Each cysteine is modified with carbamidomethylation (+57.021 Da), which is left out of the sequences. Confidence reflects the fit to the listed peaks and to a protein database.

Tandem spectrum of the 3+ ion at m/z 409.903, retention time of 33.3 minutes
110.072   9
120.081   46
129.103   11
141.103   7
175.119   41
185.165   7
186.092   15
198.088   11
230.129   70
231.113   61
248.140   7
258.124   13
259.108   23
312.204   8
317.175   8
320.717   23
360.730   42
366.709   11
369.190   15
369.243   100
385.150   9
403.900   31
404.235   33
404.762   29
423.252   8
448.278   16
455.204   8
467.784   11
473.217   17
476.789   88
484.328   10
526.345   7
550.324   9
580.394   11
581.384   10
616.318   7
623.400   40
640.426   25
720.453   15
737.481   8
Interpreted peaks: 640.426 (y5) | 320.717 (y5^2+) | 737.481 (y6 +P) | 369.243 (y6^2+) | 404.762 (y7^2+ +A) | 448.278 (y8^2+ +S) | 476.789 (y9^2+ +G) | 550.324 (y10^2+ +F) | 526.345 (y4-NH3) | 623.400 (y5-NH3) | 312.204 (y5-NH3^2+) | 720.453 (y6-NH3) | 360.730 (y6-NH3^2+) | 467.784 (y9-H2O^2+) | 258.124 (b2-H2O) | 259.108 (b2-NH3) | 473.217 (b5-H2O) | 248.140 (a2) | 403.900 (parent-H2O^3+) | 120.081 (Imm-F) | 404.235 (parent-H2O^3+ isotope)
Sequence: QFGSAPPVRRL (very strong, 99%)
Modifications: none
Chemical formula: C55H90N18O14
Protein's organism: Homo sapiens
Stretches of unproven order: P7-L11

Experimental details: The sample under study is from Homo sapiens. Fragmentation was carried out by HCD.